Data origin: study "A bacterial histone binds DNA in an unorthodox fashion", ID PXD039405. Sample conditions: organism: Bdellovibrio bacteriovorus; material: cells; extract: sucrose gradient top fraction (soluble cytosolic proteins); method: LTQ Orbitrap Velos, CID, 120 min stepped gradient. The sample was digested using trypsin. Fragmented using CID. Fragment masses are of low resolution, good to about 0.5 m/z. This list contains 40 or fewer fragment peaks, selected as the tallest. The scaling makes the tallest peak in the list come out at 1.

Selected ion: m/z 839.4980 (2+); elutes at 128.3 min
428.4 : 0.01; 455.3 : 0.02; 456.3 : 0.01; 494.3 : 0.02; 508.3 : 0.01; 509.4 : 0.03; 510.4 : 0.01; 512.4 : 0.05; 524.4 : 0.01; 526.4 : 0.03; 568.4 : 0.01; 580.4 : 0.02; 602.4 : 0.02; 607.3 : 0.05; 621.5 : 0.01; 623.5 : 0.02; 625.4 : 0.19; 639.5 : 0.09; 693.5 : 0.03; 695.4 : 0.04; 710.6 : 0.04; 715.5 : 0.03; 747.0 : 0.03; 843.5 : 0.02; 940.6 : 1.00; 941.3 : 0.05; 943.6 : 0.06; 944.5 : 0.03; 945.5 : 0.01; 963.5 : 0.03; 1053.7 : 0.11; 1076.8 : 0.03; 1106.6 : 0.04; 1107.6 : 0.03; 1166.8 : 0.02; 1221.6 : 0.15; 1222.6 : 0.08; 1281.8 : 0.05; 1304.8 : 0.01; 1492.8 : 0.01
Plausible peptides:
  LIAVDLLPGAIEVAQR [confident, 99%]
Modified residues: none; Precursor mass error: -0.6 ppm; Explained intensity: 65%; Bonds covered: 6 of 15; Measured neutral mass: 1676.981 Da; Residues the ladder does not order: L1-V4, P8-A10, E12-R16
Explained peaks:
  940.6 y9
  625.4 b6
  1053.7 y10
  512.4 b5
  607.3 b6-H2O
  1281.8 y12
  710.6 a7
  715.5 y6
  1076.8 b11
  963.5 b10
  602.4 y5
  1166.8 y11
  494.3 b5-H2O